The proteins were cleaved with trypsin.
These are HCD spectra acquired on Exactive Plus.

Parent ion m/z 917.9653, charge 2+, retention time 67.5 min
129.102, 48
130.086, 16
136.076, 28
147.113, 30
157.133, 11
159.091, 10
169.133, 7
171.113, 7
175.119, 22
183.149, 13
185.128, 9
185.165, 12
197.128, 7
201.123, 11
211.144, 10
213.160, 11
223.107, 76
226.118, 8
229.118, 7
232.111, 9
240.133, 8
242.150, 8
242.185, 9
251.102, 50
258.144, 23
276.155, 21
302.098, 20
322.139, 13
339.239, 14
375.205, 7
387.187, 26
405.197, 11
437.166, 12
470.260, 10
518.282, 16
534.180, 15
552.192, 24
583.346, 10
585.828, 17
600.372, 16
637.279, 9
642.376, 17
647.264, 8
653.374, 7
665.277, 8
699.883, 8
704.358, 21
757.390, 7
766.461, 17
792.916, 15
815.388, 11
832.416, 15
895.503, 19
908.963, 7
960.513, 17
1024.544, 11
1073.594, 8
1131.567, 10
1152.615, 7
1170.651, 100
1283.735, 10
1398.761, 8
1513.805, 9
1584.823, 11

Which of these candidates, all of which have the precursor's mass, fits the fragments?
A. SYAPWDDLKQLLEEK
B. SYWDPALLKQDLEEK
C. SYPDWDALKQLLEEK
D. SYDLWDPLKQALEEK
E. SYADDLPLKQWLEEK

SYADDLPLKQWLEEK, listed as E. Counting the matched b and y ions gives 10 for A, 11 for B, 7 for C, 9 for D and 23 for E.

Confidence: secure, 99%
Fragment assignments:
- y_9, 1170.65
- a_2, 223.11
- b_2, 251.10
- y_1-H2O, 129.10
- y_1, 147.11
- imm Y, 136.08
- y_3-H2O, 387.19
- b_5, 552.19
- y_2-H2O, 258.14
- y_5, 704.36
- y_2, 276.16
- int ADD, 302.10
- y_7, 960.51
- y_9++, 585.83
- y_10++, 642.38
- int PLKQWL, 766.46
- y_4, 518.28
- y_1-NH3, 130.09
- y_13++, 792.92
- y_6, 832.42
- b_5-H2O, 534.18
- int PLK, 339.24
- int LP-CO, 183.15
- b_3, 322.14
- b_4, 437.17
- y_3, 405.20
- y_13, 1584.82
- int DL-CO, 201.12
- y_6-NH3, 815.39
- y_10, 1283.74
- imm W, 159.09
- int LP, 211.14
- b_10, 1131.57
- int LK, 242.19
- a_6, 637.28
- b_6-H2O, 647.26
- b_6, 665.28
- y_11, 1398.76
- y_8, 1073.59
- y_11++, 699.88
- int DL, 229.12
- int PLKQW, 653.37
- y_12++, 757.39
- parent-H2O++, 908.96